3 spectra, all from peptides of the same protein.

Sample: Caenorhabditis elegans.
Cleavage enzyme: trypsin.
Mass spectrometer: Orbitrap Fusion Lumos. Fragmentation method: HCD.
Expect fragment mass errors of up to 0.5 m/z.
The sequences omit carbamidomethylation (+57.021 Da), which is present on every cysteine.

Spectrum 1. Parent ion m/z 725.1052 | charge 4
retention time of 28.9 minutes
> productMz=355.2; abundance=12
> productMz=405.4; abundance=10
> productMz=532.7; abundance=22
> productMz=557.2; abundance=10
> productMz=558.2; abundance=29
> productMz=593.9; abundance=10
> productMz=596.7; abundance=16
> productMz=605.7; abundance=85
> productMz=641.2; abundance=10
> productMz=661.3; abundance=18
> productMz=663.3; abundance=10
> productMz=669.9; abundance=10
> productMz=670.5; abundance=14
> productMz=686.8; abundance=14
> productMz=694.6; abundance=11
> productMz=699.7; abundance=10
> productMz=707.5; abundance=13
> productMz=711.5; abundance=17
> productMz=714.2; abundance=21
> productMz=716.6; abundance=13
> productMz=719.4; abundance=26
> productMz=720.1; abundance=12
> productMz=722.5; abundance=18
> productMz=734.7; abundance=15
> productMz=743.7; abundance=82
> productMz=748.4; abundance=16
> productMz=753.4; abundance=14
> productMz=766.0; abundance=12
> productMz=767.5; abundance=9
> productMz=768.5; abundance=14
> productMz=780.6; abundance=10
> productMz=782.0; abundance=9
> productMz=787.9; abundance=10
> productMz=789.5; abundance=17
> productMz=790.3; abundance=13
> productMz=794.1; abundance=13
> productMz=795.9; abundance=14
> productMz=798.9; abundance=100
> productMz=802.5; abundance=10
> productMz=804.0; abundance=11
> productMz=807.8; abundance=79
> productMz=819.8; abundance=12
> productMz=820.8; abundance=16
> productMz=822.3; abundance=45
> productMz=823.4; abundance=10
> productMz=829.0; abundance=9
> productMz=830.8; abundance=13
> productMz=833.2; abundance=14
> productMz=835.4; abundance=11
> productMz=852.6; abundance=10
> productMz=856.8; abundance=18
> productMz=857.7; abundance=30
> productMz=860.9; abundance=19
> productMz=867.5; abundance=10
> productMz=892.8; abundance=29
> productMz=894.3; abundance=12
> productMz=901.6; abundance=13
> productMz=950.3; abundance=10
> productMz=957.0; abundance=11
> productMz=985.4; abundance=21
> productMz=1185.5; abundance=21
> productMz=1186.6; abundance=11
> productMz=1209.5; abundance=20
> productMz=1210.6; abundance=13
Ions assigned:
* 355.2 = y(3)
* 711.5 = y(6)
* 1209.5 = y(10)
* 605.7 = y(10)²⁺
* 743.7 = y(12)²⁺
* 807.8 = y(13)²⁺
* 892.8 = y(15)²⁺
* 957.0 = y(16)²⁺
* 822.3 = b(8)
* 985.4 = b(9)
* 1185.5 = b(11)
* 780.6 = b(14)²⁺
* 823.4 = b(8) 13C
* 1186.6 = b(11) 13C
* 1210.6 = y(10) 13C
Candidates, best first:
1) SMEKFAGAYEAVQFEPCQLLKDHAK: very high, 99%

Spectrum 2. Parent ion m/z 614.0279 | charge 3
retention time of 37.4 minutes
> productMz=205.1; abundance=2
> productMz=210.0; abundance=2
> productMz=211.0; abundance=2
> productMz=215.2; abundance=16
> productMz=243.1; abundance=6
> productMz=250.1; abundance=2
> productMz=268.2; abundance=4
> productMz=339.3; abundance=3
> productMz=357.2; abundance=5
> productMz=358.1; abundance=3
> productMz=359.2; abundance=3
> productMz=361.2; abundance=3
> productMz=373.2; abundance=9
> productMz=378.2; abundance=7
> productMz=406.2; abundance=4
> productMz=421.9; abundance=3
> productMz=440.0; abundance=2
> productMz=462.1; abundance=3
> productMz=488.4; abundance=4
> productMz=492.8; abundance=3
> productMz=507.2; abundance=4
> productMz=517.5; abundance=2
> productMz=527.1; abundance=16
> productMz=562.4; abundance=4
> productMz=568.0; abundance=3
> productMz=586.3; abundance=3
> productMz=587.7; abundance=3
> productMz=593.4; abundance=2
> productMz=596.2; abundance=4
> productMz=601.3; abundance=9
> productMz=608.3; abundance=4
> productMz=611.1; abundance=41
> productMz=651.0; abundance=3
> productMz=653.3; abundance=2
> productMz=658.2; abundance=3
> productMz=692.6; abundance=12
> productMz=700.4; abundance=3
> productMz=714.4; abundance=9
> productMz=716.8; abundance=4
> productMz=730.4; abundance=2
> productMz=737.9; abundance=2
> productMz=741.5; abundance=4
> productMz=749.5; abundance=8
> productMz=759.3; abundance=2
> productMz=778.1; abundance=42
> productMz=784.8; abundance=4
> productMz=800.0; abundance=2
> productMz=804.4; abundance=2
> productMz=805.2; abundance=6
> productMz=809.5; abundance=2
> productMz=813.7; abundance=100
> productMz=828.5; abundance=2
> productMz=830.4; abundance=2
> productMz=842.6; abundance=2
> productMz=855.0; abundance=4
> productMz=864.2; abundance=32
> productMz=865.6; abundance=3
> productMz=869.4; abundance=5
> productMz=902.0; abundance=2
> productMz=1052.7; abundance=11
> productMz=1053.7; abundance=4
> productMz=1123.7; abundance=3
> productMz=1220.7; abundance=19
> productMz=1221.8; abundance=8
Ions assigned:
* 373.2 = y(3)
* 601.3 = y(5)
* 714.4 = y(6)
* 842.6 = y(7)
* 1052.7 = y(9)
* 527.1 = y(9)²⁺
* 1123.7 = y(10)
* 562.4 = y(10)²⁺
* 1220.7 = y(11)
* 611.1 = y(11)²⁺
* 692.6 = y(12)²⁺
* 749.5 = y(13)²⁺
* 778.1 = y(14)²⁺
* 813.7 = y(15)²⁺
* 864.2 = y(16)²⁺
* 215.2 = b(2)
* 268.2 = b(3)-H2O
* 1053.7 = y(9) 13C
Candidates, best first:
1) LTAGNYPAPLKILDVVR: very high, 99%

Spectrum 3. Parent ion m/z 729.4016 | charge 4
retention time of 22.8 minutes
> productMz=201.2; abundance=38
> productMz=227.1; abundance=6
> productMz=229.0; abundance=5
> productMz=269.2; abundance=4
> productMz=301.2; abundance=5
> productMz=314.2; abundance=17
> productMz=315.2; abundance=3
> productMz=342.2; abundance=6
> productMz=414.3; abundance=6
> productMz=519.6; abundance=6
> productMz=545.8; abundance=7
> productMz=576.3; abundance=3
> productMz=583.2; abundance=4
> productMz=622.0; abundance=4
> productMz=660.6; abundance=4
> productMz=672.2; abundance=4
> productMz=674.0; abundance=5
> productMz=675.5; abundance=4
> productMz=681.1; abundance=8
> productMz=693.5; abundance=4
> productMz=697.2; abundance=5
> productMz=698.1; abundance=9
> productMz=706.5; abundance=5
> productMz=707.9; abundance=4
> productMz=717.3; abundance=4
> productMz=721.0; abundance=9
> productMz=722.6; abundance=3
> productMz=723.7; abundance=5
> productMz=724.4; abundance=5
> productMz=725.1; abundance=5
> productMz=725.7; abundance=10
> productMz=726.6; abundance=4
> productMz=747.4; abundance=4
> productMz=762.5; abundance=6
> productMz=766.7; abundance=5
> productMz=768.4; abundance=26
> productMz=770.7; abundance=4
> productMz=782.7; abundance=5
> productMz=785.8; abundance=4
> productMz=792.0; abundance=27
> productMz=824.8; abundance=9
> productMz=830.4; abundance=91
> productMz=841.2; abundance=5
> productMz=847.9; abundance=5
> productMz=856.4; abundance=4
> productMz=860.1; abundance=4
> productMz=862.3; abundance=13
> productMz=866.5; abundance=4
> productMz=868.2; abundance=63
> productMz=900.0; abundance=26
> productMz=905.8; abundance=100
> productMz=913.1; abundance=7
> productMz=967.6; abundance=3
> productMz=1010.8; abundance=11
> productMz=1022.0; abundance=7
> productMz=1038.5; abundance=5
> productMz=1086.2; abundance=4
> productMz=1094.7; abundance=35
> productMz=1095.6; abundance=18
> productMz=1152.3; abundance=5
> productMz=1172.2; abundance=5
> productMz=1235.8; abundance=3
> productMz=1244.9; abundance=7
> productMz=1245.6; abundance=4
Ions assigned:
* 866.5 = y(7)
* 967.6 = y(8)
* 1010.8 = y(18)²⁺
* 1094.7 = y(20)²⁺
* 768.4 = y(21)³⁺
* 792.0 = y(22)³⁺
* 1244.9 = y(23)²⁺
* 830.4 = y(23)³⁺
* 905.8 = y(25)³⁺
* 201.2 = b(2)
* 314.2 = b(3)
* 868.2 = y(15)²⁺ or y(24)³⁺
Candidates, best first:
1) TVLLDANPAGVERGQNQIATHLNKQVK: very high, 99%

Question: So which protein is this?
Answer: Trifunctional enzyme subunit alpha, mitochondrial (ech-1.2, Q9GYT0).

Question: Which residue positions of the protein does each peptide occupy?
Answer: LTAGNYPAPLKILDVVR (312-328), TVLLDANPAGVERGQNQIATHLNKQVK (404-430), SMEKFAGAYEAVQFEPCQLLKDHAK (750-774).

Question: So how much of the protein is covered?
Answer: Coverage by residue: 69 of 781 (9%).